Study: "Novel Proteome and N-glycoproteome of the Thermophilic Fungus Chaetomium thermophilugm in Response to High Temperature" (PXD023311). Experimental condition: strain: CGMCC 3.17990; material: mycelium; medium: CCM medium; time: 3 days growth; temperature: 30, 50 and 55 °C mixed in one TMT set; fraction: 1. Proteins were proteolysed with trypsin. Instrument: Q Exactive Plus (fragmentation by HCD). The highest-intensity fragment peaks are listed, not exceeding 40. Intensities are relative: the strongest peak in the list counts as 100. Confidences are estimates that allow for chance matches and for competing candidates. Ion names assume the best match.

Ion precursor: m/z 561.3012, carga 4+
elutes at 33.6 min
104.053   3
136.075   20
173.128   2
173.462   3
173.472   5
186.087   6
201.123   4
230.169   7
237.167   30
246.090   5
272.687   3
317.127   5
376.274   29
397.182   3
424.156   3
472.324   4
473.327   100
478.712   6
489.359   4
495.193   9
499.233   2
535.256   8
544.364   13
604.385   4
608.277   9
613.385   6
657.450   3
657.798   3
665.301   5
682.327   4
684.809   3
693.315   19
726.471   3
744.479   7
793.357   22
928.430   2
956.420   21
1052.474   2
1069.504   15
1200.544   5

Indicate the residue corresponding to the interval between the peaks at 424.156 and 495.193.
A difference of 71.037 is observed; it matches alanine (A), residue mass 71.037.

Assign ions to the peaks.
y1 +K[TMT6plex] (376.274) | y2 +P (473.327) | y2++ (237.167) | y3 +A (544.364) | y3++ (272.687) | y4 +L (657.450) | y5 +S (744.479) | b4 (424.156) | b5 +A (495.193) | b6 +L (608.277) | b7 +G (665.301) | b8 +Q (793.357) | b8++ (397.182) | b9 +Y (956.420) | b9++ (478.712) | b10 +L (1069.504) | b10++ (535.256) | b11 +M (1200.544) | b12++ +N (657.798) | b13++ +A (693.315) | y5-H2O (726.471) | b10-NH3 (1052.474) | b13-NH3++ (684.809) | a9 (928.430) | internal LS-CO (173.128) | internal GQ (186.087) | internal LS (201.123) | internal MN (246.090) | internal MNA (317.127) | imm(M) (104.053) | imm(Y) (136.075) | tag ion (230.169)

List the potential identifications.
DGNHALGQYLMNALSLAPK[TMT6plex]
Probability: 99%

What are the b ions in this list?
b4, b5, b6, b7, b8, b9, b10, b11, b12 and b13.